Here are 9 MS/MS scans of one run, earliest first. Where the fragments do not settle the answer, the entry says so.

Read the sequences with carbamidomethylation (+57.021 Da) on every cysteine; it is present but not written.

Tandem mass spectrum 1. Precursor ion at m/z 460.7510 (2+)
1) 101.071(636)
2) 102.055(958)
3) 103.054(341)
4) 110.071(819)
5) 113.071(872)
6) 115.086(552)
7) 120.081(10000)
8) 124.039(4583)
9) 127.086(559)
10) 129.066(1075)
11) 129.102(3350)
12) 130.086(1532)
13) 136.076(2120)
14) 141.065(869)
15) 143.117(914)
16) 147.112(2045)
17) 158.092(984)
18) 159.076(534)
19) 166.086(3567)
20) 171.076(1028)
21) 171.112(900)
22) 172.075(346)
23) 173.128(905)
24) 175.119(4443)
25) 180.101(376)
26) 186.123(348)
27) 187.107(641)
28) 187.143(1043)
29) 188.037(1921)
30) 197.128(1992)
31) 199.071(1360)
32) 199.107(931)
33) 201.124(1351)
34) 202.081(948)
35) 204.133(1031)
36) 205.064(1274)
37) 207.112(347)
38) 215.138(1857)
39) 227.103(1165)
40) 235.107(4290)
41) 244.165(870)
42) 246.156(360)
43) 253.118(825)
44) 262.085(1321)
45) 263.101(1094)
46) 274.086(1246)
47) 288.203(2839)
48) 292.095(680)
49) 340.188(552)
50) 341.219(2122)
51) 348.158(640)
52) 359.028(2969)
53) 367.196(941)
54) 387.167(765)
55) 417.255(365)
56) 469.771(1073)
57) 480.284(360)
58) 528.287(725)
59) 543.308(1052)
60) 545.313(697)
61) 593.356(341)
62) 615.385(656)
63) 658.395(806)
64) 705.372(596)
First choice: DFLQK(+43.01)AR [leaning, 75%]
Peaks accounted for:
1) 101.071(636) "immonium Q"
2) 102.055(958) "none"
3) 103.054(341) "none"
4) 110.071(819) "none"
5) 113.071(872) "none"
6) 115.086(552) "none"
7) 120.081(10000) "immonium F"
8) 124.039(4583) "none"
9) 127.086(559) "none"
10) 129.066(1075) "none"
11) 129.102(3350) "none"
12) 130.086(1532) "none"
13) 136.076(2120) "none"
14) 141.065(869) "none"
15) 143.117(914) "none"
16) 147.112(2045) "none"
17) 158.092(984) "y1-NH3"
18) 159.076(534) "none"
19) 166.086(3567) "none"
20) 171.076(1028) "none"
21) 171.112(900) "none"
22) 172.075(346) "none"
23) 173.128(905) "none"
24) 175.119(4443) "y1"
25) 180.101(376) "none"
26) 186.123(348) "none"
27) 187.107(641) "none"
28) 187.143(1043) "none"
29) 188.037(1921) "none"
30) 197.128(1992) "none"
31) 199.071(1360) "none"
32) 199.107(931) "none"
33) 201.124(1351) "none"
34) 202.081(948) "none"
35) 204.133(1031) "none"
36) 205.064(1274) "none"
37) 207.112(347) "none"
38) 215.138(1857) "none"
39) 227.103(1165) "none"
40) 235.107(4290) "a2"
41) 244.165(870) "none"
42) 246.156(360) "y2"
43) 253.118(825) "none"
44) 262.085(1321) "none"
45) 263.101(1094) "b2"
46) 274.086(1246) "none"
47) 288.203(2839) "none"
48) 292.095(680) "none"
49) 340.188(552) "none"
50) 341.219(2122) "none"
51) 348.158(640) "none"
52) 359.028(2969) "none"
53) 367.196(941) "none"
54) 387.167(765) "none"
55) 417.255(365) "y3"
56) 469.771(1073) "none"
57) 480.284(360) "none"
58) 528.287(725) "y4-NH3"
59) 543.308(1052) "none"
60) 545.313(697) "y4"
61) 593.356(341) "none"
62) 615.385(656) "none"
63) 658.395(806) "y5"
64) 705.372(596) "none"

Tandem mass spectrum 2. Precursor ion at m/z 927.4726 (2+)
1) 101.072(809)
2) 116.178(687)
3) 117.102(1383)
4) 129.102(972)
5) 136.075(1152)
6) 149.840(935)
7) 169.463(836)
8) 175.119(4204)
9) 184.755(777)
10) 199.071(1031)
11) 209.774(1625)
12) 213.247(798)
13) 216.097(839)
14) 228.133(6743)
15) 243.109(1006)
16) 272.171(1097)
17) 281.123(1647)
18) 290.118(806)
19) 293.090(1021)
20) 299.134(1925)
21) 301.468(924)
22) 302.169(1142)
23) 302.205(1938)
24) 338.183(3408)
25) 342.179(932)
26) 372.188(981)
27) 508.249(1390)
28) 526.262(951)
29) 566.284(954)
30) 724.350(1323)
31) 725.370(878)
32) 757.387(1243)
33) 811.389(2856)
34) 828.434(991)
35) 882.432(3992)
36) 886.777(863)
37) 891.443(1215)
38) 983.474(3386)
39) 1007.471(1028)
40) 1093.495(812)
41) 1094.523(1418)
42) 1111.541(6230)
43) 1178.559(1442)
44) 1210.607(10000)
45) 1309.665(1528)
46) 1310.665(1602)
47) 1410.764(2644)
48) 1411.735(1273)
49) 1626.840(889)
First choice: VQNTTVVQTASGTVEYR isolated at M+1 [confident, 99%]
PTMs: none | Formula: C78H129N23O29 | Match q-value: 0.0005 | Residues whose order the peaks leave open: V1-Q2, G12-T13, V14-E15
Peaks accounted for:
1) 101.072(809) "immonium Q"
2) 116.178(687) "none"
3) 117.102(1383) "none"
4) 129.102(972) "none"
5) 136.075(1152) "immonium Y"
6) 149.840(935) "none"
7) 169.463(836) "none"
8) 175.119(4204) "y1"
9) 184.755(777) "none"
10) 199.071(1031) "none"
11) 209.774(1625) "none"
12) 213.247(798) "none"
13) 216.097(839) "internal NT"
14) 228.133(6743) "b2"
15) 243.109(1006) "internal QN"
16) 272.171(1097) "none"
17) 281.123(1647) "none"
18) 290.118(806) "none"
19) 293.090(1021) "none"
20) 299.134(1925) "none"
21) 301.468(924) "none"
22) 302.169(1142) "internal TTV"
23) 302.205(1938) "none"
24) 338.183(3408) "y2"
25) 342.179(932) "b3"
26) 372.188(981) "none"
27) 508.249(1390) "none"
28) 526.262(951) "b5-H2O"
29) 566.284(954) "y4"
30) 724.350(1323) "y6"
31) 725.370(878) "b7-NH3"
32) 757.387(1243) "none"
33) 811.389(2856) "y7"
34) 828.434(991) "none"
35) 882.432(3992) "y8"
36) 886.777(863) "none"
37) 891.443(1215) "none"
38) 983.474(3386) "y9"
39) 1007.471(1028) "none"
40) 1093.495(812) "none"
41) 1094.523(1418) "y10-NH3"
42) 1111.541(6230) "y10"
43) 1178.559(1442) "none"
44) 1210.607(10000) "y11"
45) 1309.665(1528) "y12"
46) 1310.665(1602) "y12 isotope"
47) 1410.764(2644) "none"
48) 1411.735(1273) "none"
49) 1626.840(889) "none"

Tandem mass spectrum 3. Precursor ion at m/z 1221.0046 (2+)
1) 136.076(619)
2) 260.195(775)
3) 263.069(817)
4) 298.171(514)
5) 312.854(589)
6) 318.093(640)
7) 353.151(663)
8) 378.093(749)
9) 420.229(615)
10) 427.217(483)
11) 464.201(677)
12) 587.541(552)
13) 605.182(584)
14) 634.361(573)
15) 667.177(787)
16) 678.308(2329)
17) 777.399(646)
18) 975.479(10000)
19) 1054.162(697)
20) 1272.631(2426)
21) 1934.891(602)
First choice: DSSDDM(+15.99)AEGDEPTVPTVEECLK isolated at M+1 [fairly confident, 90%]
PTMs: oxidation on M6 | Formula: C97H154N24O45S2 | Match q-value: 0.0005 | Residues whose order the peaks leave open: D1-M6, A7-E11, P12-V14, P15-V17, L21-K22
Peaks accounted for:
1) 136.076(619) "none"
2) 260.195(775) "y2"
3) 263.069(817) "internal DM(+15.99)"
4) 298.171(514) "none"
5) 312.854(589) "none"
6) 318.093(640) "internal SDD"
7) 353.151(663) "none"
8) 378.093(749) "internal DDM(+15.99)"
9) 420.229(615) "y3"
10) 427.217(483) "internal EPTV"
11) 464.201(677) "none"
12) 587.541(552) "none"
13) 605.182(584) "none"
14) 634.361(573) "none"
15) 667.177(787) "b6"
16) 678.308(2329) "y5"
17) 777.399(646) "none"
18) 975.479(10000) "y8"
19) 1054.162(697) "none"
20) 1272.631(2426) "y11"
21) 1934.891(602) "none"

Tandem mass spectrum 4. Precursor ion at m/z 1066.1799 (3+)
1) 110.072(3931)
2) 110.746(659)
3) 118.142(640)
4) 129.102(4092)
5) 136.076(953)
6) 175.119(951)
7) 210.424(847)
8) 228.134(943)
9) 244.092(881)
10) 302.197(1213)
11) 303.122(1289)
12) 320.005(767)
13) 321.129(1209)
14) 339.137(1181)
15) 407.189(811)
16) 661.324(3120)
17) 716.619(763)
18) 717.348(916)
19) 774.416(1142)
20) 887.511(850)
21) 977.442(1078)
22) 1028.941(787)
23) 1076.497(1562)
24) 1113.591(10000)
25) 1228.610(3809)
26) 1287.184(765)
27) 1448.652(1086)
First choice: NSHPM(+15.99)PSPLVEQDIDYKDPELLSTSNPR isolated at M+1 [fairly confident, 90%]
PTMs: oxidation on M5 | Formula: C137H215N37O49S | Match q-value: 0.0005 | Residues whose order the peaks leave open: N1-H3, P4-L9, V10-D13, I14-K17, P19-E20, S23-P27
Peaks accounted for:
1) 110.072(3931) "immonium H"
2) 110.746(659) "none"
3) 118.142(640) "none"
4) 129.102(4092) "none"
5) 136.076(953) "immonium Y"
6) 175.119(951) "y1"
7) 210.424(847) "none"
8) 228.134(943) "none"
9) 244.092(881) "internal QD"
10) 302.197(1213) "none"
11) 303.122(1289) "none"
12) 320.005(767) "none"
13) 321.129(1209) "b3-H2O"
14) 339.137(1181) "b3"
15) 407.189(811) "internal DYK"
16) 661.324(3120) "y6"
17) 716.619(763) "none"
18) 717.348(916) "none"
19) 774.416(1142) "y7"
20) 887.511(850) "y8"
21) 977.442(1078) "b9"
22) 1028.941(787) "none"
23) 1076.497(1562) "none"
24) 1113.591(10000) "y10"
25) 1228.610(3809) "y11"
26) 1287.184(765) "none"
27) 1448.652(1086) "b13"

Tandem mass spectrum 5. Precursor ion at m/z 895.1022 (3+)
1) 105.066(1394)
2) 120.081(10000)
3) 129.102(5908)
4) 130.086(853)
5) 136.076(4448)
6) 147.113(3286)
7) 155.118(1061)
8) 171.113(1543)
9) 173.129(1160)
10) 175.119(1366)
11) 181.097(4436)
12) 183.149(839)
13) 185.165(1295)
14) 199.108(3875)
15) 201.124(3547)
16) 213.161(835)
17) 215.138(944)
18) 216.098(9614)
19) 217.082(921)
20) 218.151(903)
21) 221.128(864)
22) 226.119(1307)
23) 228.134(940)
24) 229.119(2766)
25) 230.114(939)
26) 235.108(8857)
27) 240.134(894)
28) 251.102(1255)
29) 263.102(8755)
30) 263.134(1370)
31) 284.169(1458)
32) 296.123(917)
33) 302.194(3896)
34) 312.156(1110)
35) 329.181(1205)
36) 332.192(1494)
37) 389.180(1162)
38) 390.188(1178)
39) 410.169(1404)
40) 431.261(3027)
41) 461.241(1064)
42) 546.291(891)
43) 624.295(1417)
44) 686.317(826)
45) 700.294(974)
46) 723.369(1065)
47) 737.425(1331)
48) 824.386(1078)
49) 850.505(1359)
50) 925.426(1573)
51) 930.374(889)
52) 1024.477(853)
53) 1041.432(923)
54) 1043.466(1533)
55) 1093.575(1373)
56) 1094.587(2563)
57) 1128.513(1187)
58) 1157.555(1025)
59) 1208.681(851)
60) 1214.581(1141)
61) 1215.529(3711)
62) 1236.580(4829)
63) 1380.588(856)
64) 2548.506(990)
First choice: IDPTVSLM(+15.99)TVEDKPDVTYDDVGGAK isolated at M+2 [fairly confident, 90%]
PTMs: oxidation on M8 | Formula: C115H185N27O44S | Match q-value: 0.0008 | Residues whose order the peaks leave open: I1-D2, P3-K13, P14-D15, Y18-D19
Peaks accounted for:
1) 105.066(1394) "none"
2) 120.081(10000) "none"
3) 129.102(5908) "y1-H2O"
4) 130.086(853) "y1-NH3"
5) 136.076(4448) "immonium Y"
6) 147.113(3286) "y1"
7) 155.118(1061) "none"
8) 171.113(1543) "none"
9) 173.129(1160) "none"
10) 175.119(1366) "none"
11) 181.097(4436) "none"
12) 183.149(839) "none"
13) 185.165(1295) "none"
14) 199.108(3875) "none"
15) 201.124(3547) "a2"
16) 213.161(835) "none"
17) 215.138(944) "none"
18) 216.098(9614) "none"
19) 217.082(921) "none"
20) 218.151(903) "y2"
21) 221.128(864) "none"
22) 226.119(1307) "none"
23) 228.134(940) "none"
24) 229.119(2766) "b2"
25) 230.114(939) "none"
26) 235.108(8857) "none"
27) 240.134(894) "none"
28) 251.102(1255) "none"
29) 263.102(8755) "none"
30) 263.134(1370) "none"
31) 284.169(1458) "none"
32) 296.123(917) "none"
33) 302.194(3896) "none"
34) 312.156(1110) "internal PDV"
35) 329.181(1205) "none"
36) 332.192(1494) "y4"
37) 389.180(1162) "none"
38) 390.188(1178) "none"
39) 410.169(1404) "none"
40) 431.261(3027) "y5"
41) 461.241(1064) "internal LM(+15.99)TV"
42) 546.291(891) "y6"
43) 624.295(1417) "none"
44) 686.317(826) "none"
45) 700.294(974) "none"
46) 723.369(1065) "b13²⁺"
47) 737.425(1331) "none"
48) 824.386(1078) "y8"
49) 850.505(1359) "none"
50) 925.426(1573) "y9"
51) 930.374(889) "none"
52) 1024.477(853) "y10"
53) 1041.432(923) "none"
54) 1043.466(1533) "none"
55) 1093.575(1373) "none"
56) 1094.587(2563) "none"
57) 1128.513(1187) "none"
58) 1157.555(1025) "none"
59) 1208.681(851) "none"
60) 1214.581(1141) "none"
61) 1215.529(3711) "none"
62) 1236.580(4829) "y12"
63) 1380.588(856) "none"
64) 2548.506(990) "none"

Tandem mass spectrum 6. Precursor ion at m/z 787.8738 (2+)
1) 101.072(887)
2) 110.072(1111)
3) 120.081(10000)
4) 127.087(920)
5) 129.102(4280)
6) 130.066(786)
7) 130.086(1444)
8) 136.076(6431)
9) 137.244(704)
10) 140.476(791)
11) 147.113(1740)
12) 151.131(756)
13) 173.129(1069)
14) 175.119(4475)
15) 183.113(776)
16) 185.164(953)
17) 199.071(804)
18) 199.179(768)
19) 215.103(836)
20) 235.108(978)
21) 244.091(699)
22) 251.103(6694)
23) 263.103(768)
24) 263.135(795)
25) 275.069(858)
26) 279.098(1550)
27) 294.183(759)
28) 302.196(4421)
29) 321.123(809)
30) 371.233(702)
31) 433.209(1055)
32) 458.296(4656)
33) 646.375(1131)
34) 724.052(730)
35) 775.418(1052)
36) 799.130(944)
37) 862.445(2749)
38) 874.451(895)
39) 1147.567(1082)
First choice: DYFDGLSESTPTLK isolated at M+2 [confident, 99%]
PTMs: none | Formula: C70H105N15O26 | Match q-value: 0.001 | Residues whose order the peaks leave open: D1-Y2, F3-L6, S9-T10, P11-L13
Peaks accounted for:
1) 101.072(887) "none"
2) 110.072(1111) "none"
3) 120.081(10000) "immonium F"
4) 127.087(920) "none"
5) 129.102(4280) "y1-H2O"
6) 130.066(786) "none"
7) 130.086(1444) "y1-NH3"
8) 136.076(6431) "immonium Y"
9) 137.244(704) "none"
10) 140.476(791) "none"
11) 147.113(1740) "y1"
12) 151.131(756) "none"
13) 173.129(1069) "none"
14) 175.119(4475) "none"
15) 183.113(776) "none"
16) 185.164(953) "none"
17) 199.071(804) "none"
18) 199.179(768) "none"
19) 215.103(836) "none"
20) 235.108(978) "internal FD-CO"
21) 244.091(699) "none"
22) 251.103(6694) "a2"
23) 263.103(768) "internal FD"
24) 263.135(795) "none"
25) 275.069(858) "none"
26) 279.098(1550) "b2"
27) 294.183(759) "none"
28) 302.196(4421) "none"
29) 321.123(809) "none"
30) 371.233(702) "none"
31) 433.209(1055) "internal FDGL"
32) 458.296(4656) "y4"
33) 646.375(1131) "y6"
34) 724.052(730) "none"
35) 775.418(1052) "y7"
36) 799.130(944) "none"
37) 862.445(2749) "y8"
38) 874.451(895) "none"
39) 1147.567(1082) "none"

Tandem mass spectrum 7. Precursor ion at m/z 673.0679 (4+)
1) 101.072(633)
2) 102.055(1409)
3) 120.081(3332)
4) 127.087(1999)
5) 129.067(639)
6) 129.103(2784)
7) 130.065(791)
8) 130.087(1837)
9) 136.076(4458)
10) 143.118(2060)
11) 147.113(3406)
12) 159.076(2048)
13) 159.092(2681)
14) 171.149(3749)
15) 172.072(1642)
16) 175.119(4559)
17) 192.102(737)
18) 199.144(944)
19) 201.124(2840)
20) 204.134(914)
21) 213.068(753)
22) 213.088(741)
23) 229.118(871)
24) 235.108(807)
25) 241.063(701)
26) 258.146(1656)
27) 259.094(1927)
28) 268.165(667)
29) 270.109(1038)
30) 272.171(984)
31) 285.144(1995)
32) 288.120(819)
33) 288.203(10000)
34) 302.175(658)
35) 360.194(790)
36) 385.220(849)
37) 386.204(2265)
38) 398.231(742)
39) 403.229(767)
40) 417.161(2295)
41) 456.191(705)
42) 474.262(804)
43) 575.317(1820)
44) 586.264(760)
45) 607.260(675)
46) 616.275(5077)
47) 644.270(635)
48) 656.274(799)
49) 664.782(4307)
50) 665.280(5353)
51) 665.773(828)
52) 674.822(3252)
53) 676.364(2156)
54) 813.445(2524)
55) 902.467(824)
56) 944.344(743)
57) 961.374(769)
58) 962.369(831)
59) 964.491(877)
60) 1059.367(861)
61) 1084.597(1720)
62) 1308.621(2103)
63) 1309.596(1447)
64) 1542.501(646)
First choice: VVSAEEIPDGWM(+15.99)GLDNGPETTAQQK isolated at M+1 [fairly confident, 85%] / VVSAEEIPDGWM(+15.99)GLDN(+0.98)GPETTAQQK [doubtful, 5%]
The extra dalton could be deamidation or an isotope peak.
PTMs: oxidation on M12 | Formula: C114H178N30O43S | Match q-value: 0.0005 | Residues whose order the peaks leave open: S3-G17, P18-E19
Peaks accounted for, taking the likeliest candidate:
1) 101.072(633) "immonium Q"
2) 102.055(1409) "immonium E"
3) 120.081(3332) "none"
4) 127.087(1999) "none"
5) 129.067(639) "none"
6) 129.103(2784) "y1-H2O"
7) 130.065(791) "none"
8) 130.087(1837) "y1-NH3"
9) 136.076(4458) "none"
10) 143.118(2060) "none"
11) 147.113(3406) "y1"
12) 159.076(2048) "none"
13) 159.092(2681) "immonium W"
14) 171.149(3749) "a2"
15) 172.072(1642) "none"
16) 175.119(4559) "none"
17) 192.102(737) "none"
18) 199.144(944) "b2"
19) 201.124(2840) "none"
20) 204.134(914) "none"
21) 213.068(753) "none"
22) 213.088(741) "none"
23) 229.118(871) "none"
24) 235.108(807) "none"
25) 241.063(701) "none"
26) 258.146(1656) "y2-NH3"
27) 259.094(1927) "none"
28) 268.165(667) "b3-H2O"
29) 270.109(1038) "internal PDG"
30) 272.171(984) "none"
31) 285.144(1995) "none"
32) 288.120(819) "internal SAE"
33) 288.203(10000) "none"
34) 302.175(658) "none"
35) 360.194(790) "none"
36) 385.220(849) "y3-H2O"
37) 386.204(2265) "y3-NH3"
38) 398.231(742) "none"
39) 403.229(767) "y3"
40) 417.161(2295) "internal SAEE"
41) 456.191(705) "none"
42) 474.262(804) "y4"
43) 575.317(1820) "y5"
44) 586.264(760) "y11-NH3²⁺"
45) 607.260(675) "none"
46) 616.275(5077) "none"
47) 644.270(635) "none"
48) 656.274(799) "none"
49) 664.782(4307) "none"
50) 665.280(5353) "none"
51) 665.773(828) "none"
52) 674.822(3252) "none"
53) 676.364(2156) "y6"
54) 813.445(2524) "none"
55) 902.467(824) "y8"
56) 944.344(743) "none"
57) 961.374(769) "none"
58) 962.369(831) "none"
59) 964.491(877) "none"
60) 1059.367(861) "none"
61) 1084.597(1720) "none"
62) 1308.621(2103) "none"
63) 1309.596(1447) "none"
64) 1542.501(646) "none"

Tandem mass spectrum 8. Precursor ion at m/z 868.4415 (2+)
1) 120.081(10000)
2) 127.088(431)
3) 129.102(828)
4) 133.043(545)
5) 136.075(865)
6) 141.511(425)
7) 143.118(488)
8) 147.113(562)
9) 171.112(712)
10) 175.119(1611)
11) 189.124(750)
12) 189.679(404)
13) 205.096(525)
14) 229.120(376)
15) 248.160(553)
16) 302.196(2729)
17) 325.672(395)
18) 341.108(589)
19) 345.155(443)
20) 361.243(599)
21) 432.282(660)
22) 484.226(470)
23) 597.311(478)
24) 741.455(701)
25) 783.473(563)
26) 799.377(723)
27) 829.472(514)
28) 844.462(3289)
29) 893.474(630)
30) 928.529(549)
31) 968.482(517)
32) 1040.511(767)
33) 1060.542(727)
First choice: GAFGGATLTDPWEALTK isolated at M+1 [fairly confident, 90%]
PTMs: none | Formula: C79H119N19O25 | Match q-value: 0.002 | Residues whose order the peaks leave open: G1-L8, T9-D10, P11-E13
Peaks accounted for:
1) 120.081(10000) "immonium F"
2) 127.088(431) "none"
3) 129.102(828) "y1-H2O"
4) 133.043(545) "none"
5) 136.075(865) "none"
6) 141.511(425) "none"
7) 143.118(488) "none"
8) 147.113(562) "y1"
9) 171.112(712) "none"
10) 175.119(1611) "none"
11) 189.124(750) "none"
12) 189.679(404) "none"
13) 205.096(525) "internal FG"
14) 229.120(376) "none"
15) 248.160(553) "y2"
16) 302.196(2729) "none"
17) 325.672(395) "none"
18) 341.108(589) "none"
19) 345.155(443) "none"
20) 361.243(599) "y3"
21) 432.282(660) "y4"
22) 484.226(470) "none"
23) 597.311(478) "none"
24) 741.455(701) "none"
25) 783.473(563) "none"
26) 799.377(723) "none"
27) 829.472(514) "none"
28) 844.462(3289) "y7"
29) 893.474(630) "none"
30) 928.529(549) "none"
31) 968.482(517) "none"
32) 1040.511(767) "none"
33) 1060.542(727) "y9"

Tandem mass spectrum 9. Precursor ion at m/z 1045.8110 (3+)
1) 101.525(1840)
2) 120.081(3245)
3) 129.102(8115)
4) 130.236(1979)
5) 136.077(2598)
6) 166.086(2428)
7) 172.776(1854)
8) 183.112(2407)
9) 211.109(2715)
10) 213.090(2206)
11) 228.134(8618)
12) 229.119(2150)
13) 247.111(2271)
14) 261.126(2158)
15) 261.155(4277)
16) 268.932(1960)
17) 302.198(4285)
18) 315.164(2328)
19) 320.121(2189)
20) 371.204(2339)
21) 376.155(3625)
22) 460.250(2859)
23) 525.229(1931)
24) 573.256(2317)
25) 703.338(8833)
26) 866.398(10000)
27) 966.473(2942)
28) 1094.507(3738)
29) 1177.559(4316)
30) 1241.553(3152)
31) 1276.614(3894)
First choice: INSTGTDGKETFN(+0.98)VDDVVM(+15.99)EVYNEAQNK isolated at M+1 [tentative, 55%] / INSTGTDGKETFNVDDVVM(+15.99)EVYNEAQNK isolated at M+2 [doubtful, 30%]
The extra dalton could be deamidation or an isotope peak.
Peaks accounted for, taking the likeliest candidate:
1) 101.525(1840) "none"
2) 120.081(3245) "immonium F"
3) 129.102(8115) "y1-H2O"
4) 130.236(1979) "none"
5) 136.077(2598) "immonium Y"
6) 166.086(2428) "none"
7) 172.776(1854) "none"
8) 183.112(2407) "none"
9) 211.109(2715) "b2-NH3"
10) 213.090(2206) "none"
11) 228.134(8618) "b2"
12) 229.119(2150) "internal EV"
13) 247.111(2271) "internal VM(+15.99)"
14) 261.126(2158) "none"
15) 261.155(4277) "y2"
16) 268.932(1960) "none"
17) 302.198(4285) "none"
18) 315.164(2328) "b3"
19) 320.121(2189) "none"
20) 371.204(2339) "y3-H2O"
21) 376.155(3625) "internal VM(+15.99)E"
22) 460.250(2859) "y4"
23) 525.229(1931) "none"
24) 573.256(2317) "none"
25) 703.338(8833) "y6"
26) 866.398(10000) "y7"
27) 966.473(2942) "none"
28) 1094.507(3738) "y9"
29) 1177.559(4316) "none"
30) 1241.553(3152) "y10"
31) 1276.614(3894) "y11-CH4SO"

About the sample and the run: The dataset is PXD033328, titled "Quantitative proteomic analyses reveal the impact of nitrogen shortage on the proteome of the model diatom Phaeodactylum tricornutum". Organism: Phaeodactylum tricornutum. Conditions of this sample: strain: Pt1 CCMP2561; material: cells; time: 7 days. Digest: trypsin. Spectra from Q Exactive HF, fragmentation method HCD.